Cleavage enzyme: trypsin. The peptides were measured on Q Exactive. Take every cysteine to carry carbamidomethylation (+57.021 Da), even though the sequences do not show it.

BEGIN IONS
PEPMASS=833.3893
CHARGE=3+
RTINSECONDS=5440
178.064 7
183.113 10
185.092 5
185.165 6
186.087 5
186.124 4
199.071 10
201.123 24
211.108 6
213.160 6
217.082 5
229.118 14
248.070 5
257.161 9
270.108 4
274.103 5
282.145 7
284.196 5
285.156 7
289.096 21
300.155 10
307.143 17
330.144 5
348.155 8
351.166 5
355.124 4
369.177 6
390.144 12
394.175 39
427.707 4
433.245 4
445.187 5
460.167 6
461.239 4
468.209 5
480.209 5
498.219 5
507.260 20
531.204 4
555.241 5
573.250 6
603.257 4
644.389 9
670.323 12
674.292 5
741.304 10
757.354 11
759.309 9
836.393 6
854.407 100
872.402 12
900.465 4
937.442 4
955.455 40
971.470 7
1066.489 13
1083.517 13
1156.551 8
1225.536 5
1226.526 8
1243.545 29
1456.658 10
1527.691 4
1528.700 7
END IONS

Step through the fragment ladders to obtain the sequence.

For precursor m/z 833.3893 and charge 3+: neutral mass 2497.146 Da.

Stepping through the y ions from the C-terminus, beginning from water plus a proton (19.018):
y2 307.143: +288.125 = a gap that may be C(+57.02) + K (this step gives no order)
y3 394.175: +87.032 = S
y4 507.260: +113.085 = L/I
y5 670.323: +163.063 = Y
y6 757.354: +87.031 = S
y7 854.407: +97.053 = P
y8 955.455: +101.048 = T
y9 1083.517: +128.062 = Q
y10 1243.545: +160.028 = C(+57.02)
y? 1456.658: +213.113 = a gap that may be G + R, or N + V (this step gives no order)
y? 1527.691: +71.033 = A
End of the y ladder to MH+: 970.46 = an open gap

The b ions, taken from the N-terminus, build up from a proton (1.007):
b2 229.118: +228.111 = a gap that may be D + L/I, or E + V, or M + P (this step gives no order)
b3 300.155: +71.037 = A
b? 573.250: +273.095 = a gap that may be C(+57.02) + L/I, or S + W (this step gives no order)
b? 759.309: +186.059 = a gap that may be A + D, or E + G (this step gives no order)
b? 872.402: +113.093 = L/I
b? 971.470: +99.068 = V
b? 1156.551: +185.081 = a gap that may be A + N, or G + Q (this step gives no order)

b 1156.551 plus y 1456.658 differs from the neutral mass plus two protons by 114.05 = tentatively N, or G + G
b 1156.551 plus y 1243.545 differs from the neutral mass plus two protons by 99.06 = V

Reading, N- to C-terminus: [228.111 Da]A[273.095 Da][186.059 Da]LVA[114.05 Da]VCQTPSYLS[288.125 Da] (unresolved stretches are given as masses). L stands for leucine or isoleucine, which have the same mass.

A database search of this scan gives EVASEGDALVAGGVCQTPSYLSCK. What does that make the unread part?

EV accounts for the 228.111 gap (calc. 228.111).
SEG accounts for the 273.095 gap (calc. 273.096).
DA accounts for the 186.059 gap (calc. 186.064).
GG accounts for the 114.05 gap (calc. 114.043).
C[+57.0215]K accounts for the 288.125 gap (calc. 288.126).
The whole peptide comes to 2497.146 Da, against 2497.146 measured.

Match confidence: very high, 99%
Matched peaks: y2 (307.14); y3 (394.18); y4 (507.26); y5 (670.32); y6 (757.35); y7 (854.41); y7^2 (427.71); y8 (955.46); y9 (1083.52); y10 (1243.55); y13 (1456.66); y14 (1527.69); b2 (229.12); b3 (300.16); b6 (573.25); b8 (759.31); b9 (872.40); b10 (971.47); b13 (1156.55); y7-H2O (836.39); y8-H2O (937.44); y9-NH3 (1066.49); y10-H2O (1225.54); y10-NH3 (1226.53); b2-H2O (211.11); b3-H2O (282.15); b4-H2O (369.18); b5-H2O (498.22); b6-H2O (555.24); b8-H2O (741.30); a2 (201.12); internal PS (185.09); internal LV-CO (185.17); internal AGG (186.09); internal SE-H2O (199.07); internal LV (213.16); internal SE (217.08); internal SC (248.07); internal SEG (274.10); internal ALV (284.20); internal VAGG (285.16); internal CQ (289.10); internal PSY-H2O (330.14); internal PSY (348.16); internal CQT (390.14); internal GVCQ (445.19); internal PSYL (461.24); y14 M+1 (1528.70)